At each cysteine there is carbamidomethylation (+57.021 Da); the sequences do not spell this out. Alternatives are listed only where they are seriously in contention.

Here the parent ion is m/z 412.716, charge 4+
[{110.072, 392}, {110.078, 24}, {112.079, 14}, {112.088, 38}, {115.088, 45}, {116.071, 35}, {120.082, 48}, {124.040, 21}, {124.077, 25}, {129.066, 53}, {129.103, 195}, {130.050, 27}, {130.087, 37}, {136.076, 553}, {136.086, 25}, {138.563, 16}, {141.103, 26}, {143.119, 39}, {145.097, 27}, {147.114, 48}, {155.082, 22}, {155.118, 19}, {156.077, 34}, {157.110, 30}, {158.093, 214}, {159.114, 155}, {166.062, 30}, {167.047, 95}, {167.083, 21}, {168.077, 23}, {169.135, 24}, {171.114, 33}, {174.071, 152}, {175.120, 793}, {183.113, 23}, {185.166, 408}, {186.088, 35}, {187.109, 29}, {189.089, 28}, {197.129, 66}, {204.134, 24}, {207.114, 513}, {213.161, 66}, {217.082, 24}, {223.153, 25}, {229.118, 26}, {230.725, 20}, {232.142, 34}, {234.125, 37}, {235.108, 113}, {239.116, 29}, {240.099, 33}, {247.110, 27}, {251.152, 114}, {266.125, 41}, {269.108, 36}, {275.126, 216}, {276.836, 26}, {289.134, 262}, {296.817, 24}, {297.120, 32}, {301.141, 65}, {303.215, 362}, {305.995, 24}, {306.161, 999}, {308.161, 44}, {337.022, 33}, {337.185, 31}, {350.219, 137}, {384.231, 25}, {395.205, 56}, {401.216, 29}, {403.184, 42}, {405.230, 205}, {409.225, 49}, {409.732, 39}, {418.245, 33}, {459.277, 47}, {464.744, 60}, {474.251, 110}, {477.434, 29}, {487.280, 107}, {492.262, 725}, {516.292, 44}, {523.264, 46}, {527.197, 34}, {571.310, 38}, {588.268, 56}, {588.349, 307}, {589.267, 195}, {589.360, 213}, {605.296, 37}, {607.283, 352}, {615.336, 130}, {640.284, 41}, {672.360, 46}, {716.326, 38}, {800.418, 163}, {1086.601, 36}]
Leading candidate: VLHHQGQQLDSVMR, very strong, 99%
Calculated mass: 1646.8311 Da | Protein match: Synaptosomal-associated protein 47 (SNAP47, Q5SQN1) | Residues: 184-197 | Taxon: Homo sapiens | Precursor neutral mass: 1646.835 Da
Ion assignments: 306.161 (y2); 175.120 (y1); 492.262 (y4); 185.166 (a2); 110.072 (H immonium); 607.283 (y5); 289.134 (y2-NH3); 275.126 (int HH); 158.093 (y1-NH3); 405.230 (y3); 800.418 (b7); 159.114 (int SV-CO); 350.219 (b3); 615.336 (b5); 251.152 (int LH); 474.251 (y4-H2O); 487.280 (b4); 213.161 (b2); 464.744 (b8++); 672.360 (b6); 403.184 (int HHQ); 266.125 (int HQ); 112.088 (R-NH3 immonium); 186.088 (int QG); 157.110 (y1-H2O); 187.109 (int SV); 229.118 (int LD)

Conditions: Taxon: Homo sapiens. The digest was prepared with trypsin. Fragmentation was carried out by HCD.